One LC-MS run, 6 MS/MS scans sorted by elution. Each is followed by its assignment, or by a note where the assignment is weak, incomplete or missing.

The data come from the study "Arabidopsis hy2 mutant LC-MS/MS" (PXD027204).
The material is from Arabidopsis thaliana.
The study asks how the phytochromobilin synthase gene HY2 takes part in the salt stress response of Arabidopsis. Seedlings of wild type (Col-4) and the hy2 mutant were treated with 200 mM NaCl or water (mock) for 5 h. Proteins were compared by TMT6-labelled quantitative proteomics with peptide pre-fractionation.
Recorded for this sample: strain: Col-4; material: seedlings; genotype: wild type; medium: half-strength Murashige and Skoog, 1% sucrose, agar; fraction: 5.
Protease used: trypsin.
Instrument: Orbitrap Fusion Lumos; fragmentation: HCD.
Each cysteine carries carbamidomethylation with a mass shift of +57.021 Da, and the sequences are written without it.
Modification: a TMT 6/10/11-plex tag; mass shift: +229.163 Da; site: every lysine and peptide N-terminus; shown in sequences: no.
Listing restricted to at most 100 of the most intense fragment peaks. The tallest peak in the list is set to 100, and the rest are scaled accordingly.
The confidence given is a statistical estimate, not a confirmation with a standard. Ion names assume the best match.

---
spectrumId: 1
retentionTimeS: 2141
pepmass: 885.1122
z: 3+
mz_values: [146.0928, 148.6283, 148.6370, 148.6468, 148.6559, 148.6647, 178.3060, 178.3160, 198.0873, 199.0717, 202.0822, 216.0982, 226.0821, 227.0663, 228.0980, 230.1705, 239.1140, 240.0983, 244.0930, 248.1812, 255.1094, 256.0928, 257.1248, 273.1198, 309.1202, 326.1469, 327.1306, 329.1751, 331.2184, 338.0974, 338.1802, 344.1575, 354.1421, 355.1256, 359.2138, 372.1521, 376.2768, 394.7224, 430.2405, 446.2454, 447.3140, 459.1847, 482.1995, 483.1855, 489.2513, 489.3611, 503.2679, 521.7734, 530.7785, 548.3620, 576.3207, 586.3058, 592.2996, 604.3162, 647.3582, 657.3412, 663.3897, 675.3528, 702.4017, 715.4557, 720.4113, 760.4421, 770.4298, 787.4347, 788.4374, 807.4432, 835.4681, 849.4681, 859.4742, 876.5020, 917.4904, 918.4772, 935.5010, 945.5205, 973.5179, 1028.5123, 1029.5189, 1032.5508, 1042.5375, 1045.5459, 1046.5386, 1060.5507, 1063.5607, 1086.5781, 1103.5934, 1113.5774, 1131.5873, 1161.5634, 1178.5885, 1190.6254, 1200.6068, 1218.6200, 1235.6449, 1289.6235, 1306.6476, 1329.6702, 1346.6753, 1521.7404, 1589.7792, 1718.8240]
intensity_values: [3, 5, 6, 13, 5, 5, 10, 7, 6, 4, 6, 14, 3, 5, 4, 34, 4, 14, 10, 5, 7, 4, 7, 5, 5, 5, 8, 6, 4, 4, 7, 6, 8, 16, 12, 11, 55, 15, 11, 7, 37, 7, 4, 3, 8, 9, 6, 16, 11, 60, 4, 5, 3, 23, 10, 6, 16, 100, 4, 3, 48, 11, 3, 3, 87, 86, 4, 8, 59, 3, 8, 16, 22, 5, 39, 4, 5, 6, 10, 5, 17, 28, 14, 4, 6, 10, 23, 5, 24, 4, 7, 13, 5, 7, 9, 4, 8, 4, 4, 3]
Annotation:
y1 +K: 376.28
y2 +A: 447.31
y3 +T: 548.36
y4 +D: 663.39
y5 +G: 720.41
y6 +S: 807.44
y7 +Q: 935.50
y8 +Q: 1063.56
y9 +D: 1178.59
y10 +Q: 1306.65
y12 +SQ: 1521.74
b1 +E: 359.21
b2 +S: 446.25
b3 +G: 503.27
b4 +T: 604.32
b5 +A: 675.35
b6 +L: 788.44
b7 +A: 859.47
b8 +N: 973.52
b9 +S: 1060.55
b10 +A: 1131.59
b11 +S: 1218.62
b12 +Q: 1346.68
y5-18: 702.40
y7-18: 917.49
y7-17: 918.48
y8-18: 1045.55
y8-17: 1046.54
y9-17: 1161.56
y10-17: 1289.62
b4-18: 586.31
b5-18: 657.34
b6-18: 770.43
b9-18: 1042.54
b10-18: 1113.58
b11-18: 1200.61
a1: 331.22
a4: 576.32
a5: 647.36
a6: 760.44
a8: 945.52
a9: 1032.55
a10: 1103.59
a11: 1190.63
internal-SQ-18: 198.09
internal-NS: 202.08
internal-SQ: 216.10
internal-QD: 244.09
internal-ANS-18: 255.11
internal-QQ: 257.12
internal-ANS: 273.12
internal-SQQ-18: 326.15
internal-SQQ: 344.16
internal-QQD: 372.15
internal-SQQD: 459.18
tag ion: 230.17
Peptide: ESGTALANSASQQDQQSGDTAK selected as M+1 (confident, 99%)
Calculated monoisotopic mass: 2651.3040 Da
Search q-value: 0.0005
Precursor neutral mass: 2652.315 Da (M+1 peak)

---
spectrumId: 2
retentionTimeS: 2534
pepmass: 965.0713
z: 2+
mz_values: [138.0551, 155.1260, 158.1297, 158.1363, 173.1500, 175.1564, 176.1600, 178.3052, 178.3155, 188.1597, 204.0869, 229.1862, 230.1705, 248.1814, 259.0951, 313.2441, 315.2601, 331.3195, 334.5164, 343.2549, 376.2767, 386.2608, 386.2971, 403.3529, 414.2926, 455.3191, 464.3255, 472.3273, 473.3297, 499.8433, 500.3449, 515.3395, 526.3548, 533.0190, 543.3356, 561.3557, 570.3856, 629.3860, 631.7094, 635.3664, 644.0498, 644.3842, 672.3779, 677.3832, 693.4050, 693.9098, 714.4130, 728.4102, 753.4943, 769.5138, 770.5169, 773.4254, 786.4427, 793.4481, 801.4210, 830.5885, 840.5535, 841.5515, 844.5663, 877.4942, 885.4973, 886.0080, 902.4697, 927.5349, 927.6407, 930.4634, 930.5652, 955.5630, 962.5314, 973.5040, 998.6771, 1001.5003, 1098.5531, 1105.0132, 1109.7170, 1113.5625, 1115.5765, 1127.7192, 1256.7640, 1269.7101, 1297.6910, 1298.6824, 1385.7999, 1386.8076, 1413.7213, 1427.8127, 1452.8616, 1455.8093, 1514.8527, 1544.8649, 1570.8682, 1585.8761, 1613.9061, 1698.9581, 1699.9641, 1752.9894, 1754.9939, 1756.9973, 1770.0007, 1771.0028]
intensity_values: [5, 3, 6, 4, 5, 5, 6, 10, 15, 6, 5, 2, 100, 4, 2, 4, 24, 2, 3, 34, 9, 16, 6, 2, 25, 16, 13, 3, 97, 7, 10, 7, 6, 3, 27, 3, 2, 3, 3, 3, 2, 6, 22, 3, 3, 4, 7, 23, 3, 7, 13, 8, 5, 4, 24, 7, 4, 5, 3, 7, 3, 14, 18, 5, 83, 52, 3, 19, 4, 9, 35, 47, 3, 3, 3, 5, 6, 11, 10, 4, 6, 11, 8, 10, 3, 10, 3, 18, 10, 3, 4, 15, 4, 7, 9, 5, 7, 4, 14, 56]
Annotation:
y1 +K: 376.28
y2 +P: 473.33
y3 +K: 830.59
y4 +P: 927.64
y5 +A: 998.68
y5(2+): 499.84
y6 +E: 1127.72
y7 +E: 1256.76
y8 +E: 1385.80
y8(2+): 693.41
y9 +E: 1514.85
y10 +A: 1585.88
y10(2+): 793.45
b1 +L: 343.25
b2 +A: 414.29
b3 +E: 543.34
b4 +E: 672.38
b5 +E: 801.42
b6 +E: 930.46
b7 +A: 1001.50
b8 +P: 1098.55
b9 +K: 1455.81
b9(2+): 728.41
y2-18: 455.32
y6-18: 1109.72
a1: 315.26
a2: 386.30
a3: 515.34
a4: 644.38
a5: 773.43
a6: 902.47
a7: 973.50
a9: 1427.81
p-18(2+): 955.56
internal-EE: 259.10
internal-APK: 526.35
tag ion: 230.17
y5(2+) iso1: 500.34
y8(2+) iso1: 693.91
y8 iso1: 1386.81
Peptide: LAEEEEAPKPK selected as M+1 (confident, 99%)
Calculated monoisotopic mass: 1927.1235 Da
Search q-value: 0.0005
Precursor neutral mass: 1928.128 Da (M+1 peak)

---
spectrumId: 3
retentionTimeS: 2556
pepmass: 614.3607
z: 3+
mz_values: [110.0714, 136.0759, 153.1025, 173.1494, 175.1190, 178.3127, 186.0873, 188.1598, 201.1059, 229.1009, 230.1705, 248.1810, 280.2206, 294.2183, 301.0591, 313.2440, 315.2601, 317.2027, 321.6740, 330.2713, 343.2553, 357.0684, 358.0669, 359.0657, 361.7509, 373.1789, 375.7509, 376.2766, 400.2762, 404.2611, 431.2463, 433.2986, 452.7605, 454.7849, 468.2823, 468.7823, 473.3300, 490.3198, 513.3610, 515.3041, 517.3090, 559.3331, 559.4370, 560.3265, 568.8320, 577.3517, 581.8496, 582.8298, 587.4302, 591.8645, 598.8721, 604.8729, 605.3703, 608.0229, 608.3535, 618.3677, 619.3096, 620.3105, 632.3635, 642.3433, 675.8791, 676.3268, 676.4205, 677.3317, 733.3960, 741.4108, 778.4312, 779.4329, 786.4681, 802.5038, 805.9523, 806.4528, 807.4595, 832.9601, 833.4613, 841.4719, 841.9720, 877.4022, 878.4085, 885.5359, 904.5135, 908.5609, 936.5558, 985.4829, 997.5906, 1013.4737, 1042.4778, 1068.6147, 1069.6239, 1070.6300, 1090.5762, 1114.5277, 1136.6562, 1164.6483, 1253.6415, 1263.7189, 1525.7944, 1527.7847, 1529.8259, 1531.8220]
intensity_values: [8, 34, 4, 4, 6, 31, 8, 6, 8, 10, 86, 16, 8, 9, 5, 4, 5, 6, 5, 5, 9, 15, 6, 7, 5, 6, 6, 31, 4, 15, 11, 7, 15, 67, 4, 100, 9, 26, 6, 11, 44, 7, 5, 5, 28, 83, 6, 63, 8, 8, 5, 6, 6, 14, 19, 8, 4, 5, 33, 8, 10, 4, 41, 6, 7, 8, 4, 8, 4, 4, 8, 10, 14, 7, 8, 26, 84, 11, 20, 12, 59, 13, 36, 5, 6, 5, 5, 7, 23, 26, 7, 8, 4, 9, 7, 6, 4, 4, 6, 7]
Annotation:
y1 +K: 376.28
y2 +N: 490.32
y3 +S: 577.35
y4 +V: 676.42
y5 +M: 807.46
y6 +P: 904.51
y6(2+): 452.76
y8 +GE: 1090.58
y9 +Y: 1253.64
b1 +K: 587.43
b1(2+): 294.22
b2(2+) +Y: 375.75
b3(2+) +G: 404.26
b4 +E: 936.56
b4(2+): 468.78
b5(2+) +P: 517.31
b6 +M: 1164.65
b6(2+): 582.83
b7 +V: 1263.72
b7(2+): 632.36
b8(2+) +S: 675.88
y3-17: 560.33
a1: 559.44
a4: 908.56
a6: 1136.66
p-18(3+): 608.02
p-17(3+): 608.35
internal-PM-28: 201.11
internal-PM: 229.10
immonium Y: 136.08
tag ion: 230.17
Peptide: KYGEPMVSNK selected as M+1 (confident, 99%)
Calculated monoisotopic mass: 1839.0533 Da
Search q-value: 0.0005
Precursor neutral mass: 1840.060 Da (M+1 peak)

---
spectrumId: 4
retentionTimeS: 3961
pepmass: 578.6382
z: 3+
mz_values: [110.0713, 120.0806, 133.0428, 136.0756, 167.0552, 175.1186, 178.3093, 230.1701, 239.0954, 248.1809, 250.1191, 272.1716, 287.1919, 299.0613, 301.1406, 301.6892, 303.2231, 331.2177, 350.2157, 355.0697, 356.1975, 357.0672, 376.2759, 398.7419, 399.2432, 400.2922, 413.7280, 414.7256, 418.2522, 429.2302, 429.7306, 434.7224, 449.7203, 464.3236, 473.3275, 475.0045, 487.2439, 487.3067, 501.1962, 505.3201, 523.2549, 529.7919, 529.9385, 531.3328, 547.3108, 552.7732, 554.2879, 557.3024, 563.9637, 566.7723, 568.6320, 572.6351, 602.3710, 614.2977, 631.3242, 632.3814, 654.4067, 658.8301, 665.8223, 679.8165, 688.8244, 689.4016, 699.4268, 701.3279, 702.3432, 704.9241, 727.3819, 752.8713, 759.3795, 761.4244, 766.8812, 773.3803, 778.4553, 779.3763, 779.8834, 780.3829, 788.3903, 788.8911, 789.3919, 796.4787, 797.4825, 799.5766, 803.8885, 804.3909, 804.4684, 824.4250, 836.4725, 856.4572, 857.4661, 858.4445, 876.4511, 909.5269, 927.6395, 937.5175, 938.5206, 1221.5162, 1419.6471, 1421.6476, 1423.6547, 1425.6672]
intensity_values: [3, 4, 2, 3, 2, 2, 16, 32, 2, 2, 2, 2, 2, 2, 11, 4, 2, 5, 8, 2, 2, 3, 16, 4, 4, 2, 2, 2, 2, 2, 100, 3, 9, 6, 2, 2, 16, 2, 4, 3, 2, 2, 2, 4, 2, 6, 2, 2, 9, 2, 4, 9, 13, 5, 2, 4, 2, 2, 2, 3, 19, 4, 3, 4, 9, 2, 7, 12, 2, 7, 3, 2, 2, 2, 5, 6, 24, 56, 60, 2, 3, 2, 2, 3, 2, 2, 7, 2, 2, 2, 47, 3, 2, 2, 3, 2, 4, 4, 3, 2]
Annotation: none
Peptide: unassigned
Precursor neutral mass: 1732.893 Da

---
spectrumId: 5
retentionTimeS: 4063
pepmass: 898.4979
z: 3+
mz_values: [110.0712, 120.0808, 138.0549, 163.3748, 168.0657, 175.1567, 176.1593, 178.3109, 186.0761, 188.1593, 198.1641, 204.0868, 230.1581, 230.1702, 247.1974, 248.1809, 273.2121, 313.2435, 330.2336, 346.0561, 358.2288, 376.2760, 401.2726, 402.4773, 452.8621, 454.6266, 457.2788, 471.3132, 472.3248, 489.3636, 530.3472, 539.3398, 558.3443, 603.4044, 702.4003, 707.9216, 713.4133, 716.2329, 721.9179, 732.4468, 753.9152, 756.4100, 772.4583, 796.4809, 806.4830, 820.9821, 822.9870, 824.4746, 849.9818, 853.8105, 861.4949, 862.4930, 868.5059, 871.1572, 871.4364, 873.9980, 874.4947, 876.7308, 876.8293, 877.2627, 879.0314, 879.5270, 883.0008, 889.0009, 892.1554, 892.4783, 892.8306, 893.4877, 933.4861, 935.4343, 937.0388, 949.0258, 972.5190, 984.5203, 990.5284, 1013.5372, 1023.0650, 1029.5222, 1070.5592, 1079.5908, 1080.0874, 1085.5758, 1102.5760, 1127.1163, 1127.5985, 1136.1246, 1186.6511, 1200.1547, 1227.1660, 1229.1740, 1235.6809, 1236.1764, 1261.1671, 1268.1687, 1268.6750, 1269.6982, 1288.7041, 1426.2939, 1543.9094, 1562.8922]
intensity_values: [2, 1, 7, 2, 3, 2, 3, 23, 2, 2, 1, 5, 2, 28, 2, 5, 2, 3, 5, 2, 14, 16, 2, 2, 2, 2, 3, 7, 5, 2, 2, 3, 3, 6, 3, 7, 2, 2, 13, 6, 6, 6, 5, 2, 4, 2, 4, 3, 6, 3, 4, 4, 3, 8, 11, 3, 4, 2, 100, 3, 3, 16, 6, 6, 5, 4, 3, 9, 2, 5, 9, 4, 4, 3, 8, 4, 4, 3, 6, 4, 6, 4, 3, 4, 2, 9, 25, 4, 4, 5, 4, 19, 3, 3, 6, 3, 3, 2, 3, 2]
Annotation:
y1 +K: 376.28
y2 +I: 489.36
y3 +N: 603.40
y4 +E: 732.45
y5 +E: 861.49
y6 +E: 990.53
y8 +PV: 1186.65
y9 +K: 1543.91
y9(2+): 772.46
y10(2+) +T: 822.99
y11(2+) +L: 879.53
y12(2+) +D: 937.04
b1 +Q: 358.23
b2 +L: 471.31
b3 +S: 558.34
b6 +M[Oxidation]DD: 935.43
b9(2+) +LTK: 753.92
y6-18: 972.52
b5-64: 756.41
b6-64: 871.44
b7-64: 984.52
b8-64: 1085.58
a1: 330.23
a3: 530.35
p-64(3+): 876.83
p-18(3+): 892.16
p-17(3+): 892.48
tag ion: 230.17
y5 iso1: 862.49
Peptide: QLSM[Oxidation]DDLTKPVEEENIK selected as M+1 (confident, 99%)
Calculated monoisotopic mass: 2691.4609 Da
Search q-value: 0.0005
Precursor neutral mass: 2692.472 Da (M+1 peak)

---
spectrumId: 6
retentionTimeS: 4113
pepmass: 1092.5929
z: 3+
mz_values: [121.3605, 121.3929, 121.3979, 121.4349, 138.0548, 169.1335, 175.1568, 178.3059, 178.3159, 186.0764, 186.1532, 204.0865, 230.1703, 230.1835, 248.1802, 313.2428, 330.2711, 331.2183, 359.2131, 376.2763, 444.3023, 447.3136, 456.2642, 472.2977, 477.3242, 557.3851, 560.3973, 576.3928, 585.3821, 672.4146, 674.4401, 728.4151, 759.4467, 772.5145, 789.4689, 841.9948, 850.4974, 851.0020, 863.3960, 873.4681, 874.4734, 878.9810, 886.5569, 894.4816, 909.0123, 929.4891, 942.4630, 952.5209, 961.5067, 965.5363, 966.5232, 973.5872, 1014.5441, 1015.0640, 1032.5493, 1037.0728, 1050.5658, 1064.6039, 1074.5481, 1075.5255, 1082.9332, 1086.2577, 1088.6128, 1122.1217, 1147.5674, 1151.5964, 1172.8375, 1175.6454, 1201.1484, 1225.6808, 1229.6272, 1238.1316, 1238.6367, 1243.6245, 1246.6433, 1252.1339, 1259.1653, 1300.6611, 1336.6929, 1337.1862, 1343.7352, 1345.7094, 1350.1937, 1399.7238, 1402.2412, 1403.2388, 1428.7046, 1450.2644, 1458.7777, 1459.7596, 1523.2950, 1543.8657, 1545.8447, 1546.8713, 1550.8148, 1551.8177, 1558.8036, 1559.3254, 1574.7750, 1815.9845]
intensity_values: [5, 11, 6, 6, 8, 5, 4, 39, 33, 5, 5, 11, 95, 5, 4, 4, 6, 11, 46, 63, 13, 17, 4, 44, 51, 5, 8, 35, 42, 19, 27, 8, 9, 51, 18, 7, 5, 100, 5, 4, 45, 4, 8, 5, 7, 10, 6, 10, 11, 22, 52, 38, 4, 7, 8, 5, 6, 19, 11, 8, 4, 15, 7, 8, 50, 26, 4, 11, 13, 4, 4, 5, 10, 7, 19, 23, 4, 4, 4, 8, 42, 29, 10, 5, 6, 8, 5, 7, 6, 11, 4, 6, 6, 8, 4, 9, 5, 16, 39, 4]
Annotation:
y1 +K: 376.28
y2 +T: 477.32
y3 +V: 576.39
y5 +PV: 772.51
y6 +N: 886.56
y7 +S: 973.59
y8 +D: 1088.61
y9 +S: 1175.65
y11 +PA: 1343.74
y12(2+) +K: 851.00
y14(2+) +ND: 965.54
y16(2+) +VV: 1064.60
y17(2+) +D: 1122.12
y19(2+) +SA: 1201.15
y23(2+): 1402.24
y24(2+) +I: 1458.78
b1 +E: 359.21
b2 +I: 472.30
b3 +I: 585.38
b4 +S: 672.41
b5 +S: 759.45
b6 +D: 874.47
b7 +S: 961.51
b8 +A: 1032.55
b9 +D: 1147.57
b10 +V: 1246.64
b11 +V: 1345.71
b12 +N: 1459.76
b13 +D: 1574.78
b14(2+) +K: 966.52
b16(2+) +PA: 1050.57
b18(2+) +SD: 1151.60
b20(2+) +SN: 1252.13
b21(2+) +P: 1300.66
b22(2+) +V: 1350.19
b23(2+) +V: 1399.72
b24(2+) +T: 1450.26
y12-18(2+): 841.99
y22-18(2+): 1336.69
y22-17(2+): 1337.19
b20-17(2+): 1243.62
a1: 331.22
a2: 444.30
a3: 557.39
p-18(3+): 1086.26
tag ion: 230.17
Peptide: EIISSDSADVVNDKPASDSNPVVTK selected as M+1 (confident, 99%)
Calculated monoisotopic mass: 3273.7549 Da
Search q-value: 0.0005
Precursor neutral mass: 3274.757 Da (M+1 peak)